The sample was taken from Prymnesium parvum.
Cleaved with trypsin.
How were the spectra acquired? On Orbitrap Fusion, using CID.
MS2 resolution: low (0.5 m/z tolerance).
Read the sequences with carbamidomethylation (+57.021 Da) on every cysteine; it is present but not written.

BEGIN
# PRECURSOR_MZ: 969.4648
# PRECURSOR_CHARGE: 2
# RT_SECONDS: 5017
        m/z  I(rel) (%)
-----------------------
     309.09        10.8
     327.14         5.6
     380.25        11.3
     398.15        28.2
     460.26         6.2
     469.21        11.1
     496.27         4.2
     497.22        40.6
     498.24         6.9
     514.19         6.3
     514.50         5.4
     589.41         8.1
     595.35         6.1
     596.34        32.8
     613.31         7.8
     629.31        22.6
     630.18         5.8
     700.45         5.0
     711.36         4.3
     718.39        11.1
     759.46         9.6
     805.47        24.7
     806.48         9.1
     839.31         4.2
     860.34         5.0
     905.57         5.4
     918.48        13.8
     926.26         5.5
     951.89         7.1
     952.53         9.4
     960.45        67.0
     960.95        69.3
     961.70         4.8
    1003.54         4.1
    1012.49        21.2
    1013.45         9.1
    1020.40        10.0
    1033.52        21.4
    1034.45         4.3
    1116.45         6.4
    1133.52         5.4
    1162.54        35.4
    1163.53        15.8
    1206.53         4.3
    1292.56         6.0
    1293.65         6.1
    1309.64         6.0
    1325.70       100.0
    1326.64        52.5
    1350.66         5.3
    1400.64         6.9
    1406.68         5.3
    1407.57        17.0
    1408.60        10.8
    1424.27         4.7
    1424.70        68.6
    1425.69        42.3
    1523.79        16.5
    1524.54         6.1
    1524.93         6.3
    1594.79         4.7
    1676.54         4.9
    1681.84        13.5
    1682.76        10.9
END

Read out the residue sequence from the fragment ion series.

Neutral mass 1936.915 Da (precursor m/z 969.4648, 2+).

The y series goes from the C-terminus, and its starting value is water plus a proton (19.018):
y 460.26: +441.24 = a gap, not read here
y 589.41: +129.15 = E
y 718.39: +128.98 = E
y 805.47: +87.08 = S
y 918.48: +113.01 = L/I
y 1033.52: +115.04 = D
y 1162.54: +129.02 = E
y 1325.70: +163.16 = Y
y 1424.70: +99.00 = V
y 1523.79: +99.09 = V
y 1594.79: +71.00 = A
y 1681.84: +87.05 = S
From: last y ion; to: whole peptide (MH+); difference: 256.08 = tentatively K/Q + K/Q

b-ion series, N-terminus onward, starting at 1.007 (a proton):
b 514.19: +513.18 = a gap, not read here
b 613.31: +99.12 = V
b 1020.40: +407.09 = a gap, not read here
b 1133.52: +113.12 = L/I

Reading, N- to C-terminus: <256.08>SAVVYEDLSEE<441.24> (unresolved stretches are given as masses). I and L are not distinguished.

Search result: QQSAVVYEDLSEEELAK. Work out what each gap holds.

QQ accounts for the 256.08 gap (calc. 256.117).
ELAK accounts for the 441.24 gap (calc. 441.259).
The peptide's calculated mass is 1936.927 Da.

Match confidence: very strong, 99%
Peaks accounted for: 460.26 [y4] | 589.41 [y5 +E] | 718.39 [y6 +E] | 805.47 [y7 +S] | 918.48 [y8 +L] | 1033.52 [y9 +D] | 1162.54 [y10 +E] | 1325.70 [y11 +Y] | 1424.70 [y12 +V] | 1523.79 [y13 +V] | 1594.79 [y14 +A] | 1681.84 [y15 +S] | 514.19 [b5] | 613.31 [b6 +V] | 1020.40 [b9 +YED] | 1133.52 [b10 +L] | 700.45 [y6-H2O] | 1406.68 [y12-H2O] | 327.14 [b3-NH3] | 398.15 [b4-NH3] | 496.27 [b5-H2O] | 497.22 [b5-NH3] | 595.35 [b6-H2O] | 596.34 [b6-NH3] | 759.46 [b7-NH3] | 1003.54 [b9-NH3] | 1116.45 [b10-NH3] | 960.95 [precursor-H2O^2] | 498.24 [b5-NH3+i] | 806.48 [y7+i] | 1034.45 [y9+i] | 1163.53 [y10+i] | 1326.64 [y11+i] | 1425.69 [y12+i] | 1682.76 [y15+i]